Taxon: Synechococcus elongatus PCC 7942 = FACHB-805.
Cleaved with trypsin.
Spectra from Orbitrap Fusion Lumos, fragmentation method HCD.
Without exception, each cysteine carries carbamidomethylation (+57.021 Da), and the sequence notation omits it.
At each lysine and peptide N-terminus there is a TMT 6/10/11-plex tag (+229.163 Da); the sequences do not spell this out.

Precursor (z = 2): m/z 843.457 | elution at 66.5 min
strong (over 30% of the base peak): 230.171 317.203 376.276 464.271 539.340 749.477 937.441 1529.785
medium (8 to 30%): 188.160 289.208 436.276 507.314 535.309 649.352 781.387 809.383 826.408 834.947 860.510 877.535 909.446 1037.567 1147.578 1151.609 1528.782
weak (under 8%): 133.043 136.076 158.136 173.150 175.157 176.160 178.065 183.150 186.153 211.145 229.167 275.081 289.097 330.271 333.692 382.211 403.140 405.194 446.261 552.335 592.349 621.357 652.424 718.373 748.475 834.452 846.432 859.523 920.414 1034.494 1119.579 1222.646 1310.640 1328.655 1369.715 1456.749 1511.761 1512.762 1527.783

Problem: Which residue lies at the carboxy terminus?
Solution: Lysine (K).

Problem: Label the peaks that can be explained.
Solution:
- imm. C(cam), 133.043
- imm. Y, 136.076
- internal PI-CO, 183.150
- internal PI, 211.145
- whole tag, 230.171
- internal NC, 275.081
- internal CQ, 289.097
- a1, 289.208
- b1, 317.203
- y1, 376.276
- internal NCQ, 403.140
- a2, 436.276
- b2-H2O, 446.261
- b2, 464.271
- a3, 507.314
- b3, 535.309
- y2, 539.340
- a4, 621.357
- b4, 649.352
- y3, 652.424
- y4, 749.477
- a5, 781.387
- b5, 809.383
- p-H2O^2, 834.452
- p-NH3^2, 834.947
- y5-NH3, 860.510
- y5, 877.535
- a6, 909.446
- b6-NH3, 920.414
- b6, 937.441
- b7, 1034.494
- y6, 1037.567
- a8, 1119.579
- b8, 1147.578
- y7, 1151.609
- y8, 1222.646
- b9, 1310.640
- y9, 1369.715

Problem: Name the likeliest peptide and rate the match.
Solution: SFANCQPIYK
Confidence in the match: very high, 99%

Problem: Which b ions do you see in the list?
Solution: b1, b2, b3, b4, b5, b6, b7, b8 and b9.

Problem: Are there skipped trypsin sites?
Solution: No missed sites.

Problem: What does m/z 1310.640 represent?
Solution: Ion b9 is the peak at m/z 1310.640: the first 9 residues (SFANCQPIY), charge 1+.